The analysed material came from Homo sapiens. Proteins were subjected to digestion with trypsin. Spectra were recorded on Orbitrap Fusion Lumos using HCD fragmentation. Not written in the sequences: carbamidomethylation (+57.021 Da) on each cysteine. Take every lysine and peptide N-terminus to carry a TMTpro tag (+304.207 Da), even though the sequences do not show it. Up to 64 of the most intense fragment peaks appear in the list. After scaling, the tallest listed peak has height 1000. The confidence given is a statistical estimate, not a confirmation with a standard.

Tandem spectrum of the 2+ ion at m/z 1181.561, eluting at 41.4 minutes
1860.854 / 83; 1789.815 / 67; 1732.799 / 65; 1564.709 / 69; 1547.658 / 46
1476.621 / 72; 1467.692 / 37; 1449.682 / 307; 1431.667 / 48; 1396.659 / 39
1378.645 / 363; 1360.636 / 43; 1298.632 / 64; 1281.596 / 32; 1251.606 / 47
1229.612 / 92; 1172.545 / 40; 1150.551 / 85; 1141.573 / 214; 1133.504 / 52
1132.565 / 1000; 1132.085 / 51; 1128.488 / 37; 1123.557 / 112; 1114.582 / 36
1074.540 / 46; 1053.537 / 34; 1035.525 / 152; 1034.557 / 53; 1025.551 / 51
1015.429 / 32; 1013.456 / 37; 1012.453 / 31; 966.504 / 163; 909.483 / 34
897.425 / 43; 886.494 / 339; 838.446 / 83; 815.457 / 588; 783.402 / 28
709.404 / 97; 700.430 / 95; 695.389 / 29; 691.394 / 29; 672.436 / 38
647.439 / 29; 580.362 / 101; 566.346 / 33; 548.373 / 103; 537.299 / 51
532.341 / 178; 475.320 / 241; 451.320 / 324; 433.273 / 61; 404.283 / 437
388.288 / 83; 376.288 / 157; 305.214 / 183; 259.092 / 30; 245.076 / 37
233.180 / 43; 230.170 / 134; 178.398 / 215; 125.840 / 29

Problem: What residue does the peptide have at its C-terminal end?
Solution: Lysine [K].

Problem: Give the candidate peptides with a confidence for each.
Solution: VAGPADAPMDS[Phospho]GAEEEK - 99%

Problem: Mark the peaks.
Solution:
* 259.09 = internal EE
* 305.21 = tag ion
* 376.29 = a1
* 404.28 = b1
* 451.32 = y1
* 475.32 = b2
* 532.34 = b3
* 580.36 = y2
* 672.44 = a5
* 691.39 = y3-H2O
* 700.43 = b5
* 709.40 = y3
* 815.46 = b6
* 838.45 = y4
* 886.49 = b7
* 909.48 = y5
* 966.50 = y6
* 1035.53 = y7-H3PO4
* 1114.58 = b9
* 1132.57 = prec-H3PO4 2+
* 1133.50 = y7
* 1150.55 = y8-H3PO4
* 1172.55 = prec-H2O 2+
* 1229.61 = b10
* 1281.60 = y9-H3PO4
* 1298.63 = b11-H3PO4
* 1378.65 = y10-H3PO4
* 1449.68 = y11-H3PO4
* 1476.62 = y10
* 1547.66 = y11
* 1564.71 = y12-H3PO4
* 1732.80 = y14-H3PO4
* 1789.82 = y15-H3PO4
* 1860.85 = y16-H3PO4

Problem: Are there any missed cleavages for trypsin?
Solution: There are none.

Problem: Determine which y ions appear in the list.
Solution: y1, y2, y3, y4, y5, y6, y7, y10 and y11.